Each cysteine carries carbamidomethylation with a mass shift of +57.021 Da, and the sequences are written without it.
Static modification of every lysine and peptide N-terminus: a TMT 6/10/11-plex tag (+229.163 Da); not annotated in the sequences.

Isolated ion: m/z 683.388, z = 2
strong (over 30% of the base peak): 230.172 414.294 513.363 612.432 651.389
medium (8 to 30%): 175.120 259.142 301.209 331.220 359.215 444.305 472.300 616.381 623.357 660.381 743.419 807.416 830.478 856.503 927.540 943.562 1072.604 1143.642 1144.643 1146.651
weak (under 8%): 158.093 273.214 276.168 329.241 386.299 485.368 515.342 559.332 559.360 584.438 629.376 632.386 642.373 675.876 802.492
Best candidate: EISTM(+15.99)IAVTR
Assignment confidence: 99%
Close rivals: -
Formula: C55[13C]4H105N14[15N]O19S; Cleavages seen: 7 of 9; From protein: Methyl-accepting chemotaxis sensory transducer (Dhaf_4393, B8FVJ6); Organism: Desulfitobacterium hafniense; Neutral mass: 1364.761 Da; Order not shown by the fragments: I6-V8
Annotated peaks:
  175.120 y1
  276.168 y2
  559.360 y5
  359.215 b1
  472.300 b2
  559.332 b3
  660.381 b4
  807.416 b5
  158.093 y1-NH3
  259.142 y2-NH3
  830.478 y8-CH4SO
  943.562 y9-CH4SO
  642.373 b4-H2O
  743.419 b5-CH4SO
  856.503 b6-CH4SO
  927.540 b7-CH4SO
  1072.604 b8-H2O
  331.220 a1
  444.305 a2
  632.386 a4
  651.389 prec-CH4SO(2+)
  230.172 whole tag

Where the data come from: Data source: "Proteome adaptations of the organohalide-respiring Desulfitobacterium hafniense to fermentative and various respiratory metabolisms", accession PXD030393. The sample is from Desulfitobacterium hafniense DCB-2. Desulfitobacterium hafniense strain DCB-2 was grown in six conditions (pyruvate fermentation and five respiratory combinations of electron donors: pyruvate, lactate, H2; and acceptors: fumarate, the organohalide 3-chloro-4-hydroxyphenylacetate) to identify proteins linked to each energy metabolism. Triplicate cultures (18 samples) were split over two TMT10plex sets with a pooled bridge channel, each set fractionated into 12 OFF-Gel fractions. Enzyme: trypsin. Spectra from Orbitrap Fusion Lumos, fragmentation method HCD.